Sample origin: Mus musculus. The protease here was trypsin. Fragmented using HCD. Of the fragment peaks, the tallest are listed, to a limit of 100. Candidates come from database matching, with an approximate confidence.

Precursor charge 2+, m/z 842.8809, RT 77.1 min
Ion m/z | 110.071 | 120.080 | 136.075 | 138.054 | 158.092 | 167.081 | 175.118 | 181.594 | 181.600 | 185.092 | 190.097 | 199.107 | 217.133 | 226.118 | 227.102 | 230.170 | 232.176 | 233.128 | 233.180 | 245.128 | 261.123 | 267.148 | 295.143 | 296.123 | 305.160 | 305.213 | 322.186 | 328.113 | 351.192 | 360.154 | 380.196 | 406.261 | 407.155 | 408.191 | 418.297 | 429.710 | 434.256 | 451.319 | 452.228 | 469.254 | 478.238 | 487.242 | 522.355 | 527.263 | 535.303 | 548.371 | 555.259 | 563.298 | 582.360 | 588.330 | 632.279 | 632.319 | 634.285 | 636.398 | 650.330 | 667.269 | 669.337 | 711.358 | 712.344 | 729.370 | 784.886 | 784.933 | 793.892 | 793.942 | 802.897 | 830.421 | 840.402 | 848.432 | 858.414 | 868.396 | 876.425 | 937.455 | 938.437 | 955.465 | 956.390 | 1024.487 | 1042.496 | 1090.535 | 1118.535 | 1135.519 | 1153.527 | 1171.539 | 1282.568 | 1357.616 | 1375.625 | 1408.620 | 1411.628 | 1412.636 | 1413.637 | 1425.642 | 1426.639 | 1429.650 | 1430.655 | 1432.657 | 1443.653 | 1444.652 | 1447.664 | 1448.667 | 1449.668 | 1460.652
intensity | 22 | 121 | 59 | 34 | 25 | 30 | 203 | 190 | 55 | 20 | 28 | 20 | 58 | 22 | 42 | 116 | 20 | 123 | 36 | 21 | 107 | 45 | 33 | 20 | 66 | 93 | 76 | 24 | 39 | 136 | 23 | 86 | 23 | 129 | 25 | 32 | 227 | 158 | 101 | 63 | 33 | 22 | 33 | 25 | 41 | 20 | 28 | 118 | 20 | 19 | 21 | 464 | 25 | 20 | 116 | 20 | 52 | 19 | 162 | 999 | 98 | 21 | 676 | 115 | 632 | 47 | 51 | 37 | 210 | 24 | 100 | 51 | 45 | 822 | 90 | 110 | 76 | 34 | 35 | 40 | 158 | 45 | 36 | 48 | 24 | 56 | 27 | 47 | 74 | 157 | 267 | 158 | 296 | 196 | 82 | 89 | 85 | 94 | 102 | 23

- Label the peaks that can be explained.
  175.118 -> y1 +R; 322.186 -> y2 +F; 469.254 -> y3 +F; 632.319 -> y4 +Y; 729.370 -> y5 +P; 858.414 -> y6 +E; 429.710 -> y6++; 955.465 -> y7 +P; 478.238 -> y7++; 434.256 -> b1 +[+304.2071]-E; 563.298 -> b2 +E; 956.390 -> b5 +S[+79.9663]PE; 158.092 -> y1-NH3; 305.160 -> y2-NH3; 452.228 -> y3-NH3; 712.344 -> y5-NH3; 840.402 -> y6-H2O; 937.455 -> y7-H2O; 938.437 -> y7-NH3; 1024.487 -> y8-H3PO4; 1153.527 -> y9-H3PO4; 1118.535 -> b7-H3PO4; 406.261 -> a1; 535.303 -> a2; 793.892 -> prec-H3PO4++; 199.107 -> int. PE-CO; 227.102 -> int. PE; 233.128 -> int. PY-CO; 261.123 -> int. PY; 267.148 -> int. FF-CO; 295.143 -> int. FF; 408.191 -> int. PYF; 555.259 -> int. PYFF; 634.285 -> int. PEPYF; 120.080 -> Imm-F; 136.075 -> Imm-Y; 305.213 -> intact tag

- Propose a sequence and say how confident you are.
  [+304.2071]-EES[+79.9663]PEPYFFR
Chance of being right: 99%
Other contenders: none found

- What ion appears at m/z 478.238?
  The peak at m/z 478.238 is y7++: the last 7 residues (PEPYFFR), charge 2+.

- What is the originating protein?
  Serine/threonine/tyrosine-interacting-like protein 2 (Styxl2, Q148W8), residues 1014 to 1023.

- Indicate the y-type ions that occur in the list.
  y1, y2, y3, y4, y5, y6 and y7.